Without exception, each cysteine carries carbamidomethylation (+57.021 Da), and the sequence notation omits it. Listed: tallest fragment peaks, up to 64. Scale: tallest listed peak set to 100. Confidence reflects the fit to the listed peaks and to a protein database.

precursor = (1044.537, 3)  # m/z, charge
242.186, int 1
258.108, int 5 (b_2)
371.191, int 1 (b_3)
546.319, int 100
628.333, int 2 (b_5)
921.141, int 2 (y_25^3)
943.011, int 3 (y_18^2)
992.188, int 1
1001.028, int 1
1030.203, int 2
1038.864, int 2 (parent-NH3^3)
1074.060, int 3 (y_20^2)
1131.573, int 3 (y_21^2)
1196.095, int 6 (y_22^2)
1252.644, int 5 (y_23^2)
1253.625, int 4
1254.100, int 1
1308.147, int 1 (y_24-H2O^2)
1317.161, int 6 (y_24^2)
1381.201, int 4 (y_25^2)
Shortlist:
- [Carbamyl]-DVIKEIEDFDSLEALRLEGNTVGVEAAR (90%)
Modified residues: carbamylation on the N-terminus | Molecular formula: C134H219N37O49 | Theoretical neutral mass: 3130.5782 Da | Bond coverage: 8 of 27 | Protein: Ran GTPase-activating protein 1 (RANGAP1, P46060) | Position in protein: 40-67 | Taxon: Homo sapiens | Precursor neutral mass: 3130.589 Da

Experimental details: The sample was obtained from Homo sapiens. The sample: strain: U2OS; treatment: untreated; time: 0 h; extract: His10-SUMO-2 conjugate purification (denaturing). The peptides result from digestion with trypsin. MS/MS fragmentation: HCD.